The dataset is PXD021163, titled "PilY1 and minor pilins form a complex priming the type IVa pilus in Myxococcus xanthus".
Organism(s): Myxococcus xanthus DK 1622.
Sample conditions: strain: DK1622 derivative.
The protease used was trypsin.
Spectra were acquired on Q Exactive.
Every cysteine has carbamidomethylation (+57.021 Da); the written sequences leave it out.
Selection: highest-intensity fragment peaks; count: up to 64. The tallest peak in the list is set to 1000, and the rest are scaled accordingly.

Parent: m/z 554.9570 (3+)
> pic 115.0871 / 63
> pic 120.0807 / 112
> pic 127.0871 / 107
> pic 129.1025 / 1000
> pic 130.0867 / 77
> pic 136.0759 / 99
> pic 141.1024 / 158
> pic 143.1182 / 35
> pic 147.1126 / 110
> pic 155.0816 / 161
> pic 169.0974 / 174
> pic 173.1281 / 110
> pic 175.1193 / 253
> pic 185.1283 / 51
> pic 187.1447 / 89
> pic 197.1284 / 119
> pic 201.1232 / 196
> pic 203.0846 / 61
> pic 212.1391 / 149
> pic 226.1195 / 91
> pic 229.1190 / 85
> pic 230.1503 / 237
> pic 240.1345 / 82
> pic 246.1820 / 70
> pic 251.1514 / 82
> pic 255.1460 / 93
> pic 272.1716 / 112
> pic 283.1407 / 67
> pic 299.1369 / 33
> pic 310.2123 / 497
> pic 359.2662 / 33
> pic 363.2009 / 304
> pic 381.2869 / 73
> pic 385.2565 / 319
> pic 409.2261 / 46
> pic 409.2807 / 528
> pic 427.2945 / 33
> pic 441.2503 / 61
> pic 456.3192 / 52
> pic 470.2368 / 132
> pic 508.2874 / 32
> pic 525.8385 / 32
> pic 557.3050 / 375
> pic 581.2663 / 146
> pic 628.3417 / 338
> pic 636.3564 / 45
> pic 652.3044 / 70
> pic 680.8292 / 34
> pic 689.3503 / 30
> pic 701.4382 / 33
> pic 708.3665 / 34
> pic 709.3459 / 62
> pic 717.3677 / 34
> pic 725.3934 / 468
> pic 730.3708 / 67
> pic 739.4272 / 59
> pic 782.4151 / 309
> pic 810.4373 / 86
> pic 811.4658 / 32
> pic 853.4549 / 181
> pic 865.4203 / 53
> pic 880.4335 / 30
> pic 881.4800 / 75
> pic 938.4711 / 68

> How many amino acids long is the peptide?
The peptide has 18 residues.

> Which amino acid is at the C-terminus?
Arginine [R].

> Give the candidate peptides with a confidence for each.
TKPGSGPGQAGPAGDLPR (99%)

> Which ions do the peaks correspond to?
175.12 y1 +R | 272.17 y2 +P | 385.26 y3 +L | 557.31 y5 +GD | 628.34 y6 +A | 725.39 y7 +P | 363.20 y7^2 | 782.42 y8 +G | 853.45 y9 +A | 717.37 y16^2 | 230.15 b2 +TK | 938.47 b11 | 255.15 y2-NH3 | 708.37 y7-NH3 | 212.14 b2-H2O | 226.12 int AGP | 283.14 int PGQ | 299.14 int PGSG

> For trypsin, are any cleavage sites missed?
Zero.

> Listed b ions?
b2 and b11.

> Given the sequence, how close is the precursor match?
The computed m/z is 554.9568; the error is therefore +0.4 ppm.

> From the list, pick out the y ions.
y1, y2, y3, y5, y6, y7, y8, y9 and y16.